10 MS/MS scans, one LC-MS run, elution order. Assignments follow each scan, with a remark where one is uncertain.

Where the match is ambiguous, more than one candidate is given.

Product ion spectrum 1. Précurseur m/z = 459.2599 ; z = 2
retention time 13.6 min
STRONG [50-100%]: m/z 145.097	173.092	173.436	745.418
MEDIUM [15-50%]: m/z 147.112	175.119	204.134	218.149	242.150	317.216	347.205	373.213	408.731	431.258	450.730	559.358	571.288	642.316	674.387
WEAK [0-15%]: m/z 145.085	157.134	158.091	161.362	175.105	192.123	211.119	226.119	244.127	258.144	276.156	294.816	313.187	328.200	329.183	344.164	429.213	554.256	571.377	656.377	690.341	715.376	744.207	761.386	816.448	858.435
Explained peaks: 145.097 a2, 147.112 y1, 173.092 b2, 204.134 y2, 226.119 b3-H2O, 244.127 b3, 317.216 y3, 329.183 y6-NH3 2+, 373.213 y7 2+, 408.731 y8 2+, 431.258 y4, 559.358 y5, 656.377 y6-H2O, 674.387 y6, 745.418 y7, 816.448 y8
Potential peptides: {"TAADKNLGK": "90%"}
Modified residues: none
Backbone bonds with an ion: 8 of 8
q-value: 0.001
Source protein: Multiprotein-complex assembly TPR repeat-containing protein (CD630_21230, Q185R2)
Position in protein: 139-147

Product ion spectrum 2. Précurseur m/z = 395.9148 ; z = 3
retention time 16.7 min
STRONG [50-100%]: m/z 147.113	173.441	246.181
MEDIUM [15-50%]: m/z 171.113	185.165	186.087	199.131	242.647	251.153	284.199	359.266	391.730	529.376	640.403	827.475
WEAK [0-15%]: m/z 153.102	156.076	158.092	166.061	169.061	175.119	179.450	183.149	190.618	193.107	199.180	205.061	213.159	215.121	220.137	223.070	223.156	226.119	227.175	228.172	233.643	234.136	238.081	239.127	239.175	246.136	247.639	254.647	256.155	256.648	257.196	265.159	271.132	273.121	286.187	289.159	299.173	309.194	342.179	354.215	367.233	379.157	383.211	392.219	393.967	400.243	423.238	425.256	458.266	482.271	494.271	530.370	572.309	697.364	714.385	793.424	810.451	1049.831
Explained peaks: 147.113 y1, 228.172 y2-H2O, 246.181 y2, 256.155 b5-H2O 2+, 256.648 b5-NH3 2+, 257.196 b2, 265.159 b5 2+, 273.121 int NAS, 284.199 int GII, 299.173 int QGI, 354.215 b3-NH3, 359.266 y3, 425.256 b4-NH3, 529.376 y5, 640.403 y6-NH3, 697.364 b7-NH3, 714.385 b7, 810.451 b8-NH3, 827.475 b8
Potential peptides: {"KKNASQGIIVK": "95%"}
Modified residues: none
Backbone bonds with an ion: 7 of 10
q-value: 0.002
Source protein: GTP diphosphokinase (relA, Q183H8)
Position in protein: 583-593

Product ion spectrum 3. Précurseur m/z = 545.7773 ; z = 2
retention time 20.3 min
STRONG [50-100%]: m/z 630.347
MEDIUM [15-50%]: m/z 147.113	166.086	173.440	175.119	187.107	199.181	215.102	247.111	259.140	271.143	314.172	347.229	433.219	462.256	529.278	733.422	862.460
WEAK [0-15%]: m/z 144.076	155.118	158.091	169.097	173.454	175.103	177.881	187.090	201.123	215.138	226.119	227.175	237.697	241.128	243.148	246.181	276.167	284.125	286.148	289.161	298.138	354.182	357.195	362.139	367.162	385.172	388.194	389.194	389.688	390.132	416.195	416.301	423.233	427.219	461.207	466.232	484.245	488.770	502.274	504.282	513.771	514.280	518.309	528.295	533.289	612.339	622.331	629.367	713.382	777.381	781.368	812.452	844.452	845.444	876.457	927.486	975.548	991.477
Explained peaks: none made
Potential peptides: none found

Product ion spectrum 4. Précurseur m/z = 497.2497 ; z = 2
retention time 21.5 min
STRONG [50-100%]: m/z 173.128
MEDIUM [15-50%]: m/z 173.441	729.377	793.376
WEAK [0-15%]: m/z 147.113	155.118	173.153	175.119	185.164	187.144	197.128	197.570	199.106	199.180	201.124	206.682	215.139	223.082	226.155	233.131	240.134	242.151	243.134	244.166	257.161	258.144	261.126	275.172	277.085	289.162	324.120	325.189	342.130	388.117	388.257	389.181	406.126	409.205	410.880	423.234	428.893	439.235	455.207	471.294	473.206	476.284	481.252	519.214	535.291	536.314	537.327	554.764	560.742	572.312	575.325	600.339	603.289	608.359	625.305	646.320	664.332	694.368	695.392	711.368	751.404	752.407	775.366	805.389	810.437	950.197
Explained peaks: 147.113 y1, 173.128 a2, 201.124 b2, 215.139 int LE-CO, 233.131 int M[Oxidation]I-CO, 242.151 int IQ, 243.134 int LE, 257.161 y2-H2O, 258.144 y2-NH3, 261.126 int M[Oxidation]I, 275.172 y2, 277.085 int EM[Oxidation], 388.117 int EEM[Oxidation]-H2O, 388.257 y3, 406.126 int EEM[Oxidation], 471.294 y4-CH4SO, 519.214 int LEEM[Oxidation], 535.291 y4, 600.339 y5-CH4SO, 646.320 y5-H2O, 664.332 y5, 729.377 y6-CH4SO, 775.366 y6-H2O, 793.376 y6
Potential peptides: {"SLEEM[Oxidation]IQK": "98%"}
Modified residues: oxidation on M5
Backbone bonds with an ion: 6 of 7
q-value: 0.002
Source protein: UvrABC system protein C (uvrC, Q180Q8)
Position in protein: 236-243

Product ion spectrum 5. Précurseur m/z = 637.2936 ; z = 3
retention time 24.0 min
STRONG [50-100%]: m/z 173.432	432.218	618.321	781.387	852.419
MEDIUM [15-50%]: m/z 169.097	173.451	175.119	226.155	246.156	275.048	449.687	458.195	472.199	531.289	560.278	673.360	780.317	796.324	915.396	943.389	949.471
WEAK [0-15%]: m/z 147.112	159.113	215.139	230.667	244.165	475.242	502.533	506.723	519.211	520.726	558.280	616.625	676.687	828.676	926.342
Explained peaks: none made
Potential peptides: unassigned

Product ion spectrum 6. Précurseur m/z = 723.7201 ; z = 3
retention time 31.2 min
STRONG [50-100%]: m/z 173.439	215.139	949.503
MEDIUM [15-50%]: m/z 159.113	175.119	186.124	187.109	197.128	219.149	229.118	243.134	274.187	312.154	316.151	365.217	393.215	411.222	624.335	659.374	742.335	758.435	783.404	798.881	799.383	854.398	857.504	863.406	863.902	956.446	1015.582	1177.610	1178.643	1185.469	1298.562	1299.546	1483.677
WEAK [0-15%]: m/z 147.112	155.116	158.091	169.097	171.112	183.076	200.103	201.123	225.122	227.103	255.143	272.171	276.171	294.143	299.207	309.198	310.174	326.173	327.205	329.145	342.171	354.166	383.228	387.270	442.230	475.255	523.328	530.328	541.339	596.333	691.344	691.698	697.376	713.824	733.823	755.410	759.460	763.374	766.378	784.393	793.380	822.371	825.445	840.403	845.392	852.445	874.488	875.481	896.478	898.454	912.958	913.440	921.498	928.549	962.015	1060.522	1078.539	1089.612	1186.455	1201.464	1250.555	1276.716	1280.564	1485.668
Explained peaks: 158.091 y1-NH3, 175.119 y1, 219.149 a2, 530.328 y4, 659.374 y5, 758.435 y6, 845.392 b7-H2O, 857.504 y7, 863.406 b7, 928.549 y8, 962.015 y16 2+, 1015.582 y9, 1178.643 y10
Potential peptides: {"VFKTEEEKYSAVVEEIIR": "90%"}
Modified residues: none
Backbone bonds with an ion: 10 of 17
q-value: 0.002
Source protein: Protein translocase subunit SecA 2 (secA2, Q183M9)
Position in protein: 406-423

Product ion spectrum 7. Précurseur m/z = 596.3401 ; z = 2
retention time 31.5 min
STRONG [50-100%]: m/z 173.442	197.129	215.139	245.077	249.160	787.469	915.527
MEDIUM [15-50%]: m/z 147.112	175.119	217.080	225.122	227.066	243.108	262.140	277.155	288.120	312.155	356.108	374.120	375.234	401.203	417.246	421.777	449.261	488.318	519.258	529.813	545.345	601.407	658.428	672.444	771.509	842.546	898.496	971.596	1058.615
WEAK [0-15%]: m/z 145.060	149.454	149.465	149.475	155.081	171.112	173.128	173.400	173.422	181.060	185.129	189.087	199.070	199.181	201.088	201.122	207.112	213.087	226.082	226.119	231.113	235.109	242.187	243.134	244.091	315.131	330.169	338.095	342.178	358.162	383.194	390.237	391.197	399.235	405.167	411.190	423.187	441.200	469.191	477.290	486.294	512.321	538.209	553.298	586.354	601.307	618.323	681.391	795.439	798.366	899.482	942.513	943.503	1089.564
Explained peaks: 175.119 y1, 249.160 a2, 277.155 b2, 315.131 int QDA, 375.234 y3, 449.261 y8-H2O 2+, 488.318 y4, 601.407 y5, 672.444 y6, 787.469 y7, 898.496 y8-NH3, 915.527 y8
Potential peptides: {"YLQDAIISLR": "99%"}
Modified residues: none
Backbone bonds with an ion: 7 of 9
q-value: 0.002
Source protein: Endonuclease MutS2 (mutS2, Q189Q3)
Position in protein: 184-193
Probable second peptide in the scan: ELEDELSEAILKGNVK [z=3] - 147.112 y1, 243.134 b2, 417.246 y4, 545.345 y5, 658.428 y6, 771.509 y7, 842.546 y8, 971.596 y9, 1058.615 y10

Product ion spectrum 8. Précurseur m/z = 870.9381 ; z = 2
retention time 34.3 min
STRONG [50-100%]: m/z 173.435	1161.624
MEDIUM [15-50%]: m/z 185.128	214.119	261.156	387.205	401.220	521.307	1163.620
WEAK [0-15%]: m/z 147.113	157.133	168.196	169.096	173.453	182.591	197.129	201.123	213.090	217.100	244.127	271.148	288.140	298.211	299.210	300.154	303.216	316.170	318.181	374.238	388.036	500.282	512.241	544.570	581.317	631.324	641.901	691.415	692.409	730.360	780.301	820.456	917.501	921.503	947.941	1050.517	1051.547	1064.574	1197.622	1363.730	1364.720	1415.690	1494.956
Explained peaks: none made
Potential peptides: unassigned
Seems to contain ions of: AAALDTFETEGLFLNK [z=2] - 147.113 y1, 214.119 b3, 261.156 y2, 374.238 y3, 521.307 y4, 691.415 y6, 820.456 y7, 921.503 y8, 1197.622 y10

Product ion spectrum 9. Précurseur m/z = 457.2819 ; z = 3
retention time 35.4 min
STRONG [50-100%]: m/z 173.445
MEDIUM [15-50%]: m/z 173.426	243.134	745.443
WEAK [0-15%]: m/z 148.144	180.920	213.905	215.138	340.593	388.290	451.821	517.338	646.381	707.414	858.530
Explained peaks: 388.290 y3, 517.338 y4, 646.381 y5, 745.443 y6, 858.530 y7
Potential peptides: {"VGILELVEEKIK": "90%"}
Modified residues: none
Backbone bonds with an ion: 5 of 11
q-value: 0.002
Source protein: Transcriptional regulator, ArsR family (CD630_05590, Q189A5)
Position in protein: 59-70

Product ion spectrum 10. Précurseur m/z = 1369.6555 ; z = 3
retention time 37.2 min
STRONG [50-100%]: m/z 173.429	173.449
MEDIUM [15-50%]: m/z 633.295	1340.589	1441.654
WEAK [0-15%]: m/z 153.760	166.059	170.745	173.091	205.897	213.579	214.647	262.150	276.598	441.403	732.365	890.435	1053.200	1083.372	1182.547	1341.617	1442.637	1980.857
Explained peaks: none made
Potential peptides: not identified

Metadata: Species of origin: Clostridioides difficile 630. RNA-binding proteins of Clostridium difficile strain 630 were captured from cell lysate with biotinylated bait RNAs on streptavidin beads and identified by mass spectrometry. Bait RNAs coupled to adaptor-biotin streptavidin Dynabeads M-270; lysate applied, washed, eluted with LDS sample buffer; LC-MS/MS on Orbitrap Fusion. The sample: strain: 630; material: cell lysate; extract: RNA-bait pull-down eluate (streptavidin beads). Digestion protease: trypsin. Note that the data were acquired on Orbitrap Fusion with HCD fragmentation.